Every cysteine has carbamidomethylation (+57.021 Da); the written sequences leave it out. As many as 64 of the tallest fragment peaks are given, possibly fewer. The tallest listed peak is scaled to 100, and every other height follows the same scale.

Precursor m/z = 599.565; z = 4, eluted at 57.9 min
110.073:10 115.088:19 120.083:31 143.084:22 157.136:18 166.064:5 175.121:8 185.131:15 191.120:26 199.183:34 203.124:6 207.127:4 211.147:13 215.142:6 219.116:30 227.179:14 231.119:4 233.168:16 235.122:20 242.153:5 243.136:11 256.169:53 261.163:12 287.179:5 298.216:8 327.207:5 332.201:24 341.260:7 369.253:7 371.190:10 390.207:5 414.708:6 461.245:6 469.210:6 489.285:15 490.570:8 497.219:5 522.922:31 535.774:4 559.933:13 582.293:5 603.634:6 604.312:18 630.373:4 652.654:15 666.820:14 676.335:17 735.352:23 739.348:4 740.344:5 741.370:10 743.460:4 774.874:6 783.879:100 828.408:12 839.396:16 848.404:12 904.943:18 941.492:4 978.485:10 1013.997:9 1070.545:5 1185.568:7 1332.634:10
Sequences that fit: {"AALIAFLEPHFDELSHDSQVR": "99%"}
PTMs: none
Formula: C108H163N29O33
Bonds covered: 17 of 20
Protein: Histidine--tRNA ligase (hisS, A0AAW8RCM8)
Species: Carnobacterium divergens
Neutral mass: 2394.231 Da
Identified fragments: 110.073 (immonium H); 115.088 (a2); 120.083 (immonium F); 143.084 (b2); 157.136 (int(AL-CO)); 175.121 (y1); 185.131 (int(AL)); 191.120 (int(AF-CO)); 199.183 (int(LI-CO)); 207.127 (int(PH-CO)); 215.142 (int(LE-CO)); 219.116 (int(AF)); 227.179 (int(LI)); 233.168 (int(FL-CO)); 235.122 (int(PH)); 243.136 (int(LE)); 256.169 (b3); 261.163 (int(FL)); 298.216 (int(ALI)); 332.201 (int(IAF)); 341.260 (a4); 369.253 (b4); 371.190 (y6²⁺); 390.207 (int(FLE)); 414.708 (y7²⁺); 461.245 (int(AFLE)); 489.285 (y4); 490.570 (y12³⁺); 497.219 (int(PHFD)); 522.922 (y13³⁺); 535.774 (y9²⁺); 603.634 (y15³⁺); 604.312 (y5); 652.654 (y16³⁺); 666.820 (y11²⁺); 676.335 (y17³⁺); 735.352 (y12²⁺); 739.348 (int(PHFDEL)); 741.370 (y6); 774.874 (y13-H2O²⁺); 783.879 (y13²⁺); 828.408 (y7); 839.396 (y14-H2O²⁺); 848.404 (y14²⁺); 904.943 (y15²⁺); 941.492 (y8); 978.485 (y16²⁺); 1013.997 (y17²⁺); 1070.545 (y18²⁺); 1185.568 (y10); 1332.634 (y11)

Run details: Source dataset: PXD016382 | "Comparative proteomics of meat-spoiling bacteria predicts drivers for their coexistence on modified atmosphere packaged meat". Sample details: material: bacterial cells; medium: meat simulation medium; time: exponential growth phase. Enzyme used for proteolysis: trypsin. Data were collected with HCD fragmentation on Q Exactive HF-X.